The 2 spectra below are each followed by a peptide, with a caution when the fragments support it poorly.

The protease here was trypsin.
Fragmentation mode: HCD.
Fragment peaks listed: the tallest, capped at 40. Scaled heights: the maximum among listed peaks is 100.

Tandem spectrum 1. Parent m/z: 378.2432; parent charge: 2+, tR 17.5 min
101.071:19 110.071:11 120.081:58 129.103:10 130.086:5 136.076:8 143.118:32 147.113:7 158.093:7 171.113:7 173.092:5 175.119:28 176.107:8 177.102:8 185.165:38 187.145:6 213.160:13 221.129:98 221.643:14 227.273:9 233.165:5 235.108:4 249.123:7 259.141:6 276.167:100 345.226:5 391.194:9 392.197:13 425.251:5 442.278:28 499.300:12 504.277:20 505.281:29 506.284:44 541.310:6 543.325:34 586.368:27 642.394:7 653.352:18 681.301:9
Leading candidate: IVTPGLR
Assignment confidence: 75%
Other contenders: LVTPGIR - 20%
The I/L forms fit the peaks equally well.
Interpreted peaks (top candidate):
101.071 19 ?
110.071 11 ?
120.081 58 ?
129.103 10 ?
130.086 5 ?
136.076 8 ?
143.118 32 ?
147.113 7 ?
158.093 7 y1-17
171.113 7 ?
173.092 5 ?
175.119 28 y1
176.107 8 ?
177.102 8 ?
185.165 38 a2
187.145 6 ?
213.160 13 b2
221.129 98 ?
221.643 14 y4^2
227.273 9 ?
233.165 5 ?
235.108 4 ?
249.123 7 ?
259.141 6 ?
276.167 100 ?
345.226 5 y3
391.194 9 ?
392.197 13 ?
425.251 5 y4-17
442.278 28 y4
499.300 12 ?
504.277 20 ?
505.281 29 ?
506.284 44 ?
541.310 6 ?
543.325 34 y5
586.368 27 ?
642.394 7 y6
653.352 18 ?
681.301 9 ?

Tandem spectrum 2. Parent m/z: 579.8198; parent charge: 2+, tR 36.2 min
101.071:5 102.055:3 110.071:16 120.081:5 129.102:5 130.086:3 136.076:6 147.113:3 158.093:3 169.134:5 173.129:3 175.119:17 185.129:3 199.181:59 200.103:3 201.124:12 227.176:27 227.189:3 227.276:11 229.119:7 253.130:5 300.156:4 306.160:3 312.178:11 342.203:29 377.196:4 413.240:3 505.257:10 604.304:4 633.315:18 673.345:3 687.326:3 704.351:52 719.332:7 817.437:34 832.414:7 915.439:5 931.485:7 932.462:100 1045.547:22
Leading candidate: ILDIAQQAMR
Assignment confidence: 50%
Other contenders: IIDIAQQAMR - 50%
The I/L forms fit the peaks equally well.
Interpreted peaks (top candidate):
101.071 5 Imm-Q
102.055 3 ?
110.071 16 ?
120.081 5 ?
129.102 5 ?
130.086 3 ?
136.076 6 ?
147.113 3 ?
158.093 3 y1-17
169.134 5 ?
173.129 3 ?
175.119 17 y1
185.129 3 internal IA
199.181 59 a2
200.103 3 internal AQ
201.124 12 internal LD-28
227.176 27 b2
227.189 3 ?
227.276 11 ?
229.119 7 internal LD
253.130 5 ?
300.156 4 internal DIA
306.160 3 y2
312.178 11 ?
342.203 29 b3
377.196 4 y3
413.240 3 internal LDIA
505.257 10 y4
604.304 4 ?
633.315 18 y5
673.345 3 ?
687.326 3 y6-17
704.351 52 y6
719.332 7 ?
817.437 34 y7
832.414 7 ?
915.439 5 y8-17
931.485 7 ?
932.462 100 y8
1045.547 22 y9